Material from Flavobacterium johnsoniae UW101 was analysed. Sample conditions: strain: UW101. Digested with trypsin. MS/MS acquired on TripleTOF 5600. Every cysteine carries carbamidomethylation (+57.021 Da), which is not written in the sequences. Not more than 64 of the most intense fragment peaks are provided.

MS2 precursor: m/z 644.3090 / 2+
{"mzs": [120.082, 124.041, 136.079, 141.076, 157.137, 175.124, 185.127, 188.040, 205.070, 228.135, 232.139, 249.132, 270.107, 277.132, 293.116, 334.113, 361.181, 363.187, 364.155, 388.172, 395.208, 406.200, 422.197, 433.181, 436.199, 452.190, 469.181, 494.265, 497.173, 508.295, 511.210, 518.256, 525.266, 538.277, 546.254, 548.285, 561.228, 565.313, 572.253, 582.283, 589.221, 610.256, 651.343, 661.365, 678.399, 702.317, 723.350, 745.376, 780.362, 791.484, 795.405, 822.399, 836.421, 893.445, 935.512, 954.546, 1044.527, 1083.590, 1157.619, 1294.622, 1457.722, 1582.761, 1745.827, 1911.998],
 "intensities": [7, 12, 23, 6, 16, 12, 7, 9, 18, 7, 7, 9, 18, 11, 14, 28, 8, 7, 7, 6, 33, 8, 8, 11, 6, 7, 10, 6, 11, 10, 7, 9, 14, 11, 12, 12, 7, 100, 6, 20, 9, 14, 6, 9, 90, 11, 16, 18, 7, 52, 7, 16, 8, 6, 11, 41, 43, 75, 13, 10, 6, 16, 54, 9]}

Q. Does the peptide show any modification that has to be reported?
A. Yes, it is modified: oxidation on M2.

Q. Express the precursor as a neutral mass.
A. 1286.603 Da, calculated as (m/z − 1.00728) × 2.

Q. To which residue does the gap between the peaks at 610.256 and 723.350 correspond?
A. A residue mass of 113.084, that of leucine or isoleucine (L/I), matches the observed gap of 113.094.

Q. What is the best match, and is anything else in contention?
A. GM(ox)EYIIGLGYR [very strong]

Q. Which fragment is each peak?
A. 565.313 y5, 678.399 y6, 1083.590 y9, 791.484 y7, 954.546 y8, 395.208 y3, 334.113 b3, 136.079 immonium Y, 270.107 b3-CH4SO, 205.070 b2, 723.350 b6, 610.256 b5, 293.116 internal-EY, 175.124 y1, 548.285 y5-NH3, 546.254 b5-CH4SO, 433.181 b4-CH4SO, 497.173 b4, 508.295 y4, 469.181 a4, 661.365 y6-NH3, 406.200 internal-EYI, 228.135 internal-GLG, 780.362 b7, 893.445 b8

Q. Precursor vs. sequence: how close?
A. Taking 644.3237 as the calculated m/z, the error equals -22.9 ppm.